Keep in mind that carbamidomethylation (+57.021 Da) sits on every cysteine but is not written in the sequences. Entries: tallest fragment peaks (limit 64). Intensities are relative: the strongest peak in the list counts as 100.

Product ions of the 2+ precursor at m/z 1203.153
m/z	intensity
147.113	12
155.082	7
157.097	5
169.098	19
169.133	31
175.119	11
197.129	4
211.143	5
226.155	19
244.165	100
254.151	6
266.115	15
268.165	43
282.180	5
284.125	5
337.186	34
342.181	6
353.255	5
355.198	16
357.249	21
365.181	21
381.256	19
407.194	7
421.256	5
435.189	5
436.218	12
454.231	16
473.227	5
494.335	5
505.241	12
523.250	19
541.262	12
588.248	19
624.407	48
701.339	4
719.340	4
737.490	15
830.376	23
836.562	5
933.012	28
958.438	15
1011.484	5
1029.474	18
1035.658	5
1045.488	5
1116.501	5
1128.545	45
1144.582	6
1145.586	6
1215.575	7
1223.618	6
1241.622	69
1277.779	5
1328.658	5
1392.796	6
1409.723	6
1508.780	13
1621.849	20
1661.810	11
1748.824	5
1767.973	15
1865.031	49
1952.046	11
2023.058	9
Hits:
1. EGPVASPPFMDLEQAVLPAVIPK - fairly confident
Modifications: none
Elemental formula: C111H177N25O32S
Bond coverage: 13 of 22
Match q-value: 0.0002
Protein's organism: Homo sapiens
Neutral mass: 2404.291 Da
Explained peaks: 147.113 is y1, 244.165 is y2, 357.249 is y3, 624.407 is y6, 737.490 is y7, 836.562 is y8, 1035.658 is y10, 1277.779 is y12, 1392.796 is y13, 1767.973 is y16, 1865.031 is y17, 933.012 is y17(2+), 1952.046 is y18, 284.125 is b3, 454.231 is b5, 541.262 is b6, 226.155 is y2-18, 266.115 is b3-18, 365.181 is b4-18, 436.218 is b5-18, 523.250 is b6-18, 155.082 is int GP, 169.098 is int PA, 169.133 is int PV-28, 197.129 is int PV, 211.143 is int LP, 254.151 is int GPV, 268.165 is int PVA, 282.180 is int LPA, 342.181 is int PPF, 355.198 is int PVAS, 588.248 is int PPFMD

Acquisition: The sample originates from Homo sapiens. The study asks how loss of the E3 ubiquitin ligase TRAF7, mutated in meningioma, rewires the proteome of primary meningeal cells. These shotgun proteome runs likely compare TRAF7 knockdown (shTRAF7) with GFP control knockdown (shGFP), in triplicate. Experimental condition: material: primary meningeal cells; extract: tryptic digest, total proteome. Cleaved with trypsin. What were the spectra measured on? Q Exactive HF.